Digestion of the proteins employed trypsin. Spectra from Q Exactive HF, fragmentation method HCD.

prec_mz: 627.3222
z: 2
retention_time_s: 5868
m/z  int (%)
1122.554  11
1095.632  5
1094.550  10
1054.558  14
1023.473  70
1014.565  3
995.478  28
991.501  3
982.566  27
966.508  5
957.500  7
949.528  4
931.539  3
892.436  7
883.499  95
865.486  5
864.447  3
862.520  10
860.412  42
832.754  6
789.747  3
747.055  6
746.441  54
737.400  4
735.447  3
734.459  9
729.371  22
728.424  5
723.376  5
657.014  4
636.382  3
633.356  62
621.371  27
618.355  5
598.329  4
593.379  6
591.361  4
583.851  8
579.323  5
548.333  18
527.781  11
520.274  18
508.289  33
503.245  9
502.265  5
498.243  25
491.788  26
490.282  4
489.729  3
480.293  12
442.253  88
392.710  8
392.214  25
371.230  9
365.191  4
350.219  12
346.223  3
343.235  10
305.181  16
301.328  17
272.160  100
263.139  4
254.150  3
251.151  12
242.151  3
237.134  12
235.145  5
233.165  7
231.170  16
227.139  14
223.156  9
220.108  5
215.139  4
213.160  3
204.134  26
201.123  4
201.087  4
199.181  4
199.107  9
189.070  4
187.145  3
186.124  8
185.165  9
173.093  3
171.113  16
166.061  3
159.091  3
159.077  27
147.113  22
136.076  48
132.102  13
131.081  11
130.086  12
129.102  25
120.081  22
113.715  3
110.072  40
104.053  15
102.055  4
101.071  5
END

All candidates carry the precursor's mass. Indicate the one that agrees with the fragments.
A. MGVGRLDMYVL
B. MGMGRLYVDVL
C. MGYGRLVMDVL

Candidate A: MGVGRLDMYVL.

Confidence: secure
Matched peaks:
immonium M	104.053
y1	132.102
immonium Y	136.076
b2	189.070
y2-H2O	213.160
y2	231.170
b7^2	365.191
b7	729.371
b8	860.412
y8	966.508
a9	995.478
b9	1023.473
a10	1094.550
b10	1122.554